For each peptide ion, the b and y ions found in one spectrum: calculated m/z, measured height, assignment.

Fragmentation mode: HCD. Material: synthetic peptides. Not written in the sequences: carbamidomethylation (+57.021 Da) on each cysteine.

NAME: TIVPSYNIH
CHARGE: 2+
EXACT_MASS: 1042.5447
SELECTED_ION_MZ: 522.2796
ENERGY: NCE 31
# mz  Relative intensity  assignment
156.077  31  y1
215.139  33  b2
269.161  7  y2
365.680  72  y6 2+
383.204  6  y3
415.214  12  y7 2+
546.267  8  y4
633.299  14  y5
730.352  100  y6
829.420  12  y7
888.483  3  b8

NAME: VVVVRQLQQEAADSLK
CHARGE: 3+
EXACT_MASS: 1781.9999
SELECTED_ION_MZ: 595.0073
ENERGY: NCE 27
# mz  Relative intensity  assignment
147.113  2  y1
199.144  22  b2
298.213  4  b3
347.229  3  y3
462.256  1  y4
525.825  1  b9 2+
533.293  3  y5
590.346  1  b10 2+
604.330  6  y6
681.441  1  b6
693.870  6  y12 2+
733.373  5  y7
743.405  20  y13 2+
792.939  100  y14 2+
794.525  3  b7
842.473  11  y15 2+
861.431  6  y8
922.583  2  b8
989.490  1  y9

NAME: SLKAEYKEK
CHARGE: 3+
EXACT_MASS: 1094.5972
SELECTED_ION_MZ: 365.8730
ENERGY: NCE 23
# mz  Relative intensity  assignment
147.113  11  y1
201.123  12  b2
202.629  1  y3 2+
265.153  2  b5 2+
276.155  6  y2
284.160  53  y4 2+
329.218  3  b3
384.200  12  y6 2+
400.255  5  b4
404.250  11  y3
410.732  1  b7 2+
448.248  100  y7 2+
475.253  6  b8 2+
504.790  23  y8 2+
529.298  23  b5
567.314  13  y4
692.361  2  b6
696.356  6  y5
767.393  20  y6

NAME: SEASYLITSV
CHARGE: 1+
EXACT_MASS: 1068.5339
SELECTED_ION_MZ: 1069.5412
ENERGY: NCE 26
# mz  Relative intensity  assignment
205.118  3  y2
217.082  3  b2
288.119  14  b3
306.166  11  y3
375.151  9  b4
419.250  5  y4
532.334  11  y5
538.214  22  b5
651.298  100  b6
695.397  4  y6
764.383  51  b7
865.430  26  b8
952.462  9  b9

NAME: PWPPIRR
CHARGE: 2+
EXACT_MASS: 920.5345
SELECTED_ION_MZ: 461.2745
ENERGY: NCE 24
# mz  Relative intensity  assignment
175.119  12  y1
271.182  2  y4 2+
284.139  31  b2
319.708  100  y5 2+
412.748  8  y6 2+
541.357  8  y4
638.410  51  y5
747.430  5  b6

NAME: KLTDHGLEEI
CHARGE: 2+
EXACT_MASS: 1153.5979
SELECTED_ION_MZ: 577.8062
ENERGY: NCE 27
# mz  Relative intensity  assignment
132.102  13  y1
242.186  4  b2
326.674  2  b6 2+
383.216  6  b7 2+
447.738  34  b8 2+
458.261  5  b4
512.259  100  b9 2+
560.293  5  y5
595.320  11  b5
652.341  5  b6
697.352  6  y6
765.425  17  b7
812.378  3  y7
894.468  33  b8
913.426  19  y8
1023.511  24  b9
1026.510  13  y9

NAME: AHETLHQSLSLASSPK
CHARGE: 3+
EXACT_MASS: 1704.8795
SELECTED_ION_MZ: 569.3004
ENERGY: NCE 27
# mz  Relative intensity  assignment
209.103  71  b2
244.166  29  y2
338.146  14  b3
345.172  21  b6 2+
409.201  57  b7 2+
418.230  7  y4
452.717  36  b8 2+
489.267  21  y5
509.259  21  b9 2+
552.278  14  b5
552.775  21  b10 2+
577.812  21  y11 2+
602.351  14  y6
609.317  14  b11 2+
644.836  14  b12 2+
684.878  14  y13 2+
689.383  57  y7
749.399  100  y14 2+
802.467  21  y8
889.499  50  y9
1017.557  14  y10

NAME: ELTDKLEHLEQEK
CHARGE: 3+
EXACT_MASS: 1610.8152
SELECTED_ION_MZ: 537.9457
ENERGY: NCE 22
# mz  Relative intensity  assignment
147.113  6  y1
243.134  13  b2
392.203  13  y6 2+
404.214  1  y3
459.209  2  b4
483.748  7  b8 2+
513.267  6  y8 2+
533.257  9  y4
540.290  4  b9 2+
577.314  14  y9 2+
634.828  14  y10 2+
646.341  21  y5
685.352  100  y11 2+
733.362  9  b12 2+
741.894  5  y12 2+
912.442  2  y7

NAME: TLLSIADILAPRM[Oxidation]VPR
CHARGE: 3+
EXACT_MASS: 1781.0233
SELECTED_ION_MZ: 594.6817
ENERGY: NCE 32
# mz  Relative intensity  assignment
175.119  1  y1
215.139  51  b2
272.172  2  y2
328.223  5  b3
415.255  3  b4
421.737  4  y7 2+
478.279  3  y8 2+
534.821  17  y9 2+
592.334  9  y10 2+
627.853  34  y11 2+
684.395  25  y12 2+
727.911  82  y13 2+
771.429  1  y6
784.453  100  y14 2+
840.995  2  y15 2+

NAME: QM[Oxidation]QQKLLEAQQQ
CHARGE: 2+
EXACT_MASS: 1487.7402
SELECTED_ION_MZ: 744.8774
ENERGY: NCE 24
# mz  Relative intensity  assignment
147.076  100  y1
275.135  92  y2
276.101  18  b2
403.194  29  y3
404.160  8  b3
474.231  32  y4
532.218  14  b4
543.784  9  b9 2+
603.273  25  y5
607.814  25  b10 2+
660.313  7  b5
671.843  49  b11 2+
680.848  9  y11 2+
716.357  13  y6
773.397  12  b6
829.441  7  y7
886.482  25  b7
957.536  14  y8
1015.524  26  b8
1086.561  27  b9
1213.654  9  y10
1214.620  43  b10

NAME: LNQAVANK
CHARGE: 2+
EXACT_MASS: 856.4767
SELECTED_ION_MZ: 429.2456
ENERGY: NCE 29
# mz  Relative intensity  assignment
147.113  22  y1
228.134  60  b2
261.156  42  y2
315.682  2  y6 2+
332.193  100  y3
356.193  22  b3
372.704  10  y7 2+
427.230  8  b4
431.261  67  y4
502.298  92  y5
630.357  94  y6
744.400  76  y7